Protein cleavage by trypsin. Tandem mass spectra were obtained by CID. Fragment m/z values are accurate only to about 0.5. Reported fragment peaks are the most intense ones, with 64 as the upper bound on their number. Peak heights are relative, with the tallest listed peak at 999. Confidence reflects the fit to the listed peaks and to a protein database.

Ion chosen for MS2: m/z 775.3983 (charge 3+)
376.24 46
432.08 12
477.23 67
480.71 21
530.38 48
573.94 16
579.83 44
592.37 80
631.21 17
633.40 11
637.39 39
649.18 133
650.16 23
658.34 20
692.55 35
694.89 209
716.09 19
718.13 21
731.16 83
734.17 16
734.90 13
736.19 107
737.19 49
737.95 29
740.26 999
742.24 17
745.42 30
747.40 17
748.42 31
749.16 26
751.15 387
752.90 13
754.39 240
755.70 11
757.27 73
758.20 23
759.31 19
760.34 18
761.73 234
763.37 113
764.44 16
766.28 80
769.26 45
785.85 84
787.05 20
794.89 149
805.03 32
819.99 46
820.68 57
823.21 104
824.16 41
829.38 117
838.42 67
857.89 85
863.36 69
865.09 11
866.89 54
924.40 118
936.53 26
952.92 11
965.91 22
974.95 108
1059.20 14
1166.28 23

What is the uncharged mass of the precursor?
2323.173 Da, the result of (m/z minus 1.00728) times 3.

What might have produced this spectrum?
(tmt)-GHYEFPVVDDLSSGDTK(tmt) - very strong, 99%

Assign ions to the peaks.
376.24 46 y1
432.08 12 unknown
477.23 67 y2
480.71 21 b6²⁺
530.38 48 unknown
573.94 16 unknown
579.83 44 b8²⁺
592.37 80 y3
631.21 17 unknown
633.40 11 unknown
637.39 39 b9²⁺
649.18 133 y4
650.16 23 y4 isotope
658.34 20 unknown
692.55 35 unknown
694.89 209 b10²⁺
716.09 19 unknown
718.13 21 unknown
731.16 83 y12²⁺
734.17 16 unknown
734.90 13 unknown
736.19 107 y5
737.19 49 y5 isotope
737.95 29 unknown
740.26 999 unknown
742.24 17 unknown
745.42 30 unknown
747.40 17 unknown
748.42 31 unknown
749.16 26 unknown
751.15 387 b11²⁺
752.90 13 unknown
754.39 240 unknown
755.70 11 unknown
757.27 73 unknown
758.20 23 unknown
759.31 19 unknown
760.34 18 unknown
761.73 234 unknown
763.37 113 unknown
764.44 16 unknown
766.28 80 unknown
769.26 45 unknown
785.85 84 b12-H2O²⁺
787.05 20 unknown
794.89 149 b12²⁺
805.03 32 y13²⁺
819.99 46 unknown
820.68 57 unknown
823.21 104 y6
824.16 41 y6 isotope
829.38 117 b13-H2O²⁺
838.42 67 b13²⁺
857.89 85 b14-H2O²⁺
863.36 69 b5
865.09 11 unknown
866.89 54 b14²⁺
924.40 118 b15²⁺
936.53 26 y7
952.92 11 unknown
965.91 22 unknown
974.95 108 b16²⁺
1059.20 14 unknown
1166.28 23 unknown

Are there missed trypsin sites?
No site was missed.

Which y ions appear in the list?
y1, y2, y3, y4, y5, y6, y7, y12 and y13.

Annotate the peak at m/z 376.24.
The peak at m/z 376.24 is y1: the last residue (K), charge 1+.